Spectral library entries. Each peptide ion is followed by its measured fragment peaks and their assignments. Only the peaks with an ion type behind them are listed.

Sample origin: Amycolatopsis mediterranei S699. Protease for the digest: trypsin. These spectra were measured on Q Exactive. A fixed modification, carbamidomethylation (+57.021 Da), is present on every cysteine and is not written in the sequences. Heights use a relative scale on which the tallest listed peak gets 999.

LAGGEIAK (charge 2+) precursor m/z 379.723
84.045 48 imm(E-H2O)
84.081 182 imm(K-NH3)
86.097 999 imm(L/I)
102.055 33 imm(E)
129.102 203 y1-H2O
130.086 38 y1-NH3
147.112 85 y1
157.133 241 a2
185.128 105 b2
201.123 61 y2-NH3
218.149 82 y2
244.093 59 internal-GGE
315.128 56 internal-AGGE
400.218 38 a5
428.209 42 b5
574.318 187 y6
645.350 139 y7
Estimated probability: 99%

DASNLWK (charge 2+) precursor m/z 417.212
60.045 38 imm(S)
84.081 85 imm(K-NH3)
86.097 285 imm(L/I)
88.040 198 a1
129.102 86 y1-H2O
130.086 102 y1-NH3
147.113 195 y1
159.076 999 a2
159.091 112 imm(W)
187.071 266 b2
202.082 145 internal-SN
228.133 23 internal-NL
315.165 168 internal-SNL
333.191 283 y2
446.277 66 y3
501.242 44 internal-SNLW
543.292 24 y4-NH3
560.318 63 y4
647.350 287 y5
Estimated probability: 99%

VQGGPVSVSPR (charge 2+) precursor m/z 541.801
101.071 36 imm(Q)
175.119 68 y1
186.087 37 internal-QG
200.139 36 a2
211.107 176 b2-NH3
228.134 285 b2
255.144 32 y2-NH3
272.170 57 y2
285.157 51 b3
342.177 47 b4
359.202 93 y3
371.216 29 y7++
458.273 59 y4
483.260 150 y10-H2O++
545.303 215 y5
644.377 43 y6
741.424 211 y7
798.445 129 y8
855.466 999 y9
966.501 76 y10-NH3
Estimated probability: 99%

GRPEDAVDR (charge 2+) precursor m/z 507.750
72.081 296 imm(V)
158.091 78 y1-NH3
171.112 57 internal-AV
175.119 999 y1
187.071 56 internal-DA
197.103 617 b2-NH3
214.130 297 b2
273.119 175 y2-NH3
401.187 272 y7++
460.251 434 y4
498.751 95 parent-H2O++
555.252 381 b5
575.277 96 y5
626.284 83 b6
704.314 63 y6
725.362 142 b7
801.373 633 y7
840.392 312 b8
Estimated probability: 99%

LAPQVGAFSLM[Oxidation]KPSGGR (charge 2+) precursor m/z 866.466
198.123 39 internal-PQ-CO
226.118 423 internal-PQ
325.187 218 internal-PQV
473.244 214 y5
661.844 46 y13++
742.400 409 y15-CH4SO++
748.375 35 y7
765.887 38 y15-NH3++
774.401 999 y15++
809.917 47 y16++
834.461 152 parent-CH4SO++
861.457 41 y8
948.488 131 y9
1095.554 97 y10
1159.615 158 y12-CH4SO
1223.616 361 y12
1322.671 141 y13
Estimated probability: 99%